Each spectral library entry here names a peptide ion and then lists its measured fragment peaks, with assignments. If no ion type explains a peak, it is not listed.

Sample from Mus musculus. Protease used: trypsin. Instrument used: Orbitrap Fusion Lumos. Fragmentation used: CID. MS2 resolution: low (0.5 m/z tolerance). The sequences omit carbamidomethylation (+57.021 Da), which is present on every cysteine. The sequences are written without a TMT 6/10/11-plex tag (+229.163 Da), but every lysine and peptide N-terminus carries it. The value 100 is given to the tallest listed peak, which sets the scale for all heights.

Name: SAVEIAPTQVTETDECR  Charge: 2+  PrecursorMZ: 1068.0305
388.2|19 b2+
464.2|20 y3+
487.3|31 b3+
588.3|11 a4+
616.3|84 b4+
617.3|40 b4+ isotope
680.3|11 y5+
701.4|10 a5+
729.4|71 b5+
730.4|39 b5+ isotope
800.5|80 b6+
801.5|52 b6+ isotope
910.4|14 y7+
1009.4|20 y8+
1010.6|16 y8+ isotope
1126.6|10 b9+
1225.7|13 b10+
1226.8|10 b10+ isotope
1317.6|9 y11-H2O+
1318.6|12 y11-NH3+
1319.5|9 y11-NH3+ isotope
1335.6|100 y11+
1406.6|63 y12+
1455.7|9 b12+
1519.7|19 y13+
1648.7|9 y14+
1671.9|10 b14+
1801.8|18 y16-NH3+
Posterior probability: 0.99

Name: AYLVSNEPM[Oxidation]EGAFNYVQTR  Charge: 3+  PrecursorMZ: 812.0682
276.1|4 y2+
386.2|3 y3-H2O+
404.2|13 y3+
405.1|3 y3+ isotope
503.4|19 y4+
504.3|7 y4+ isotope
577.3|6 b3+
666.3|12 y5+
667.4|6 y5+ isotope
676.4|24 b4+
677.4|10 b4+ isotope
690.2|10 b10++
715.1|100 y12++
719.0|13 b11++
754.3|10 b12++
763.4|9 b5+ or y6-NH3+
780.3|28 y6+
781.3|9 y6+ isotope
877.5|6 b6+
878.4|4 b6+ isotope
910.5|3 y7-NH3+
927.5|22 y7+
928.5|10 y7+ isotope
966.7|60 b15++
998.5|4 y8+
1006.6|69 b7+
1007.5|51 b7+ isotope
1016.3|21 b16++
1055.5|9 y9+
1428.6|4 y12+
1429.6|4 y12+ isotope
Posterior probability: 0.99